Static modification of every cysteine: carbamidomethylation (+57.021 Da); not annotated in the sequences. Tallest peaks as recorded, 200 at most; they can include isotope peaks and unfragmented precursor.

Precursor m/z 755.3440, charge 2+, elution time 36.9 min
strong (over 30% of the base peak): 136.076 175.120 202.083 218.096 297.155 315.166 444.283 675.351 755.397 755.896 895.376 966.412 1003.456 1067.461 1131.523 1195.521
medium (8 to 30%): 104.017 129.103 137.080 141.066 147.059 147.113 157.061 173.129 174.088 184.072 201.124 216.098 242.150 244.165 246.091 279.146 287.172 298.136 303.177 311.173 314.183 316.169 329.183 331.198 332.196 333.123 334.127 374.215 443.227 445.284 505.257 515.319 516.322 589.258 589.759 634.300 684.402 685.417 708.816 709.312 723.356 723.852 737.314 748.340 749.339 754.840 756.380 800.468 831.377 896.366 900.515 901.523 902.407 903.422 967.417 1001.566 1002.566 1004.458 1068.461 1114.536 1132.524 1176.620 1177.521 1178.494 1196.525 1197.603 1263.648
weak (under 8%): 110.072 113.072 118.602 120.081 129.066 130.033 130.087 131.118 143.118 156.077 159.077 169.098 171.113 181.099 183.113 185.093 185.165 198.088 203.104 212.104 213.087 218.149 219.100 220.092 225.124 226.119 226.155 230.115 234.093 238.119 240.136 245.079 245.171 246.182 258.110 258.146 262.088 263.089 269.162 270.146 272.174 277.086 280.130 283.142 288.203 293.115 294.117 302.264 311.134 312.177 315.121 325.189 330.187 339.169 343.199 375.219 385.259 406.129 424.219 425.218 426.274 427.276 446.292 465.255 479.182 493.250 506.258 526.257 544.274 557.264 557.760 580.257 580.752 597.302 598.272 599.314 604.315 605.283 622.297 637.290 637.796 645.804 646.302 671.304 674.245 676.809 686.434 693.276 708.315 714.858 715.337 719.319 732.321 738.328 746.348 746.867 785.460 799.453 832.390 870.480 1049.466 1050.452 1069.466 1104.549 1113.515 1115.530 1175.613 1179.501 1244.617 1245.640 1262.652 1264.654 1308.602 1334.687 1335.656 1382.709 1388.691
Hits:
1. NSLQTAM(ox)NEMAQR, very strong, 99%
Chemical formula: C58H100N20O23S2
Theoretical neutral mass: 1508.6712 Da
Precursor error: +1.5 ppm
Cleavages seen: 11 of 12
Species: Ectocarpus siliculosus
Precursor neutral mass: 1508.673 Da
Explained peaks: 175.120 [y1]; 303.177 [y2]; 374.215 [y3]; 505.257 [y4]; 634.300 [y5]; 748.340 [y6]; 895.376 [y7]; 966.412 [y8]; 1067.461 [y9]; 1195.521 [y10]; 1308.602 [y11]; 202.083 [b2]; 315.166 [b3]; 443.227 [b4]; 544.274 [b5]; 831.377 [y7-CH4SO]; 1003.456 [y9-CH4SO]; 1131.523 [y10-CH4SO]; 1178.494 [y10-NH3]; 589.258 [y10-H2O(2+)]; 645.804 [y11-H2O(2+)]; 184.072 [b2-H2O]; 297.155 [b3-H2O]; 425.218 [b4-H2O]; 526.257 [b5-H2O]; 597.302 [b6-H2O]; 174.088 [a2]; 287.172 [a3]; 311.173 [int SLQ-H2O]; 325.189 [int LQT-H2O]; 329.183 [int SLQ]; 333.123 [int AM(ox)N]; 343.199 [int LQT]; 312.177 [int SLQ-H2O+i]; 316.169 [b3+i]; 330.187 [int SLQ+i]; 334.127 [int AM(ox)N+i]; 375.219 [y3+i]; 506.258 [y4+i]; 589.759 [y10-H2O(2+)+i]; 646.302 [y11-H2O(2+)+i]; 749.339 [y6+i]; 967.417 [y8+i]; 1004.458 [y9-CH4SO+i]; 1068.461 [y9+i]; 1069.466 [y9+2i]; 1132.524 [y10-CH4SO+i]; 1179.501 [y10-NH3+i]; 1196.525 [y10+i]

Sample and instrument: Species sampled: Ectocarpus siliculosus. Experimental condition: strain: Ec32; material: histones from isolated nuclei; extract: acid-extracted histones, SDS-PAGE gel band, protease digest. The proteins underwent trypsin digestion. For these measurements the instrument was Q Exactive HF-X and fragmentation was done by HCD.